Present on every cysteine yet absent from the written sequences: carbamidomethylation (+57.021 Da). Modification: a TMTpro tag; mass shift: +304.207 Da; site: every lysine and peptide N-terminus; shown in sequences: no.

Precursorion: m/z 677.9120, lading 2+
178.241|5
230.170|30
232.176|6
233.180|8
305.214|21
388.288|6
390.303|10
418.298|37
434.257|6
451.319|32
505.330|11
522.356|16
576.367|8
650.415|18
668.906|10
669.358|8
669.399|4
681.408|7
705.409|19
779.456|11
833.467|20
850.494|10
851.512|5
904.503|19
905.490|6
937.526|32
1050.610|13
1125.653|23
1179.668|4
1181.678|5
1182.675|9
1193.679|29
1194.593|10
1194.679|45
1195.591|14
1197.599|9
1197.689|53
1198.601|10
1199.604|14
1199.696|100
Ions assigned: 451.319 y1 +K | 522.356 y2 +A | 650.415 y3 +Q | 779.456 y4 +E | 850.494 y5 +A | 937.526 y6 +S | 418.298 b1 +L | 505.330 b2 +S | 576.367 b3 +A | 705.409 b4 +E | 833.467 b5 +Q | 904.503 b6 +A | 390.303 a1 | 668.906 precursor-H2O^2 | 669.399 precursor-NH3^2 | 305.214 whole tag
Sequence: LSAEQAK, probability 0.99
Cleavages seen: 6 of 6; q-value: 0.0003; Order not fixed by the main ion series: none

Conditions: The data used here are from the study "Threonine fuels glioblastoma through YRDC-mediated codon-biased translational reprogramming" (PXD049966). This one is from Homo sapiens. Sample conditions: strain: GSC456; material: glioblastoma stem cells; health: glioblastoma; fraction: 04. The digest was prepared with trypsin. Fragmentation by HCD; spectra measured on Orbitrap Fusion Lumos.